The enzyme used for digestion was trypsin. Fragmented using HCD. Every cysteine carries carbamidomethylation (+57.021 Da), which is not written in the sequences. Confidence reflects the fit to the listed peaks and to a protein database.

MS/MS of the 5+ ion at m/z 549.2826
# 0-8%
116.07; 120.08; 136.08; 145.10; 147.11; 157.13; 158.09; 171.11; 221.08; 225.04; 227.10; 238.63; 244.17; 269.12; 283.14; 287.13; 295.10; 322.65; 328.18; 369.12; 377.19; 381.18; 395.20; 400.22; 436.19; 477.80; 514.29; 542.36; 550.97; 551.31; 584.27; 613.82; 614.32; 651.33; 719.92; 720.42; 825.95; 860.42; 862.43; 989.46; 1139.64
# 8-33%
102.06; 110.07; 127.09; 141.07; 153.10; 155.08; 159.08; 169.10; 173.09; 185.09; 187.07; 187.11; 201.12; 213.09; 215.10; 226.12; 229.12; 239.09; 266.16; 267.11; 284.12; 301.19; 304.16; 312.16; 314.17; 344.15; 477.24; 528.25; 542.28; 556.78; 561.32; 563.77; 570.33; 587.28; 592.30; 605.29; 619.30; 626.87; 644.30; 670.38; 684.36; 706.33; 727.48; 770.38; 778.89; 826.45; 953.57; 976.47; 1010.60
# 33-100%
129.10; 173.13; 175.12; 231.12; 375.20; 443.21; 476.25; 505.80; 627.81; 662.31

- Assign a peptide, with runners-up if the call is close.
  KHEGFERDLAALGDKVNSLGETAER
Confidence: near certain, 99%

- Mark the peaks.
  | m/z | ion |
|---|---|
| 102.06 | imm E |
| 110.07 | imm H |
| 120.08 | imm F |
| 158.09 | y1-NH3+ |
| 175.12 | y1+ |
| 238.63 | y4++ |
| 266.16 | b2+ |
| 287.13 | y2-NH3+ |
| 304.16 | y2+ |
| 322.65 | y6-H2O++ |
| 375.20 | y3+ |
| 377.19 | b3-H2O+ |
| 395.20 | b3+ |
| 476.25 | y4+ |
| 556.78 | b9++ |
| 587.28 | y5-H2O+ |
| 592.30 | b10++ |
| 605.29 | y5+ |
| 619.30 | b11-NH3++ |
| 627.81 | b11++ |
| 644.30 | y6-H2O+ |
| 662.31 | y6+ |
| 684.36 | b12++ |
| 770.38 | b14++ |
| 862.43 | y8+ |
| 976.47 | y9+ |

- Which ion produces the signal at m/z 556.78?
  m/z: 556.78 | Ion: b9++ | Description: the first 9 residues (KHEGFERDL), charge 2+